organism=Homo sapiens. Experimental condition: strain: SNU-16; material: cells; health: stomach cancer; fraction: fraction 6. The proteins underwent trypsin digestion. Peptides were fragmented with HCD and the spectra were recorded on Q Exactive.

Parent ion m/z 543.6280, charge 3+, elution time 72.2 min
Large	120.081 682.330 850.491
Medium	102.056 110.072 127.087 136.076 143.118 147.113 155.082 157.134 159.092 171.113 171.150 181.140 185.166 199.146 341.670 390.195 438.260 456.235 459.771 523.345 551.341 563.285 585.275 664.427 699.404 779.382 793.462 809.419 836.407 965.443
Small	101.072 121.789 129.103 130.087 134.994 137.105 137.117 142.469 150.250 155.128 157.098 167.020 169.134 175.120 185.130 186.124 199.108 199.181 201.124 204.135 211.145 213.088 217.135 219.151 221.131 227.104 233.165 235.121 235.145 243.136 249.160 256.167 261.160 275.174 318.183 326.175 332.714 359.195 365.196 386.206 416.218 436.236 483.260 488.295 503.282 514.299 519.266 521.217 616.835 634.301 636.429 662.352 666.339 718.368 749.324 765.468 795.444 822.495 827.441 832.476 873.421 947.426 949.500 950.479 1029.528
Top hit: R(+6)FQLLEGPPESMGR(+6)
P(correct): 0.99
Modifications: a heavy SILAC label on R1 and a heavy SILAC label on R14; Molecular formula: C58[13C]12H113N21O21S; Calculated mass: 1627.8543 Da; Mass error: +4.8 ppm; Intensity explained: 51%; Backbone bonds with an ion: 9 of 13; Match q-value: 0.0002; Source protein: Rab GDP dissociation inhibitor alpha (GDI1, P31150); Protein's organism: Homo sapiens
Assignments: y6 682.33, b7 850.49, immonium F 120.08, b4 551.34, b5 664.43, y7++ 390.20, y4 456.24, b3 438.26, y8 836.41, b6 793.46, internal GP-CO 127.09, immonium E 102.06, a4 523.35, internal GP 155.08, y7 779.38, y6++ 341.67, y1 181.14, y9 965.44, y5 585.28, a7 822.50, a5 636.43, internal PE-CO 199.11, immonium Q 101.07, b7-H2O 832.48, internal PE 227.10, y9-H2O 947.43, internal LE 243.14, y2-NH3 221.13, b5++ 332.71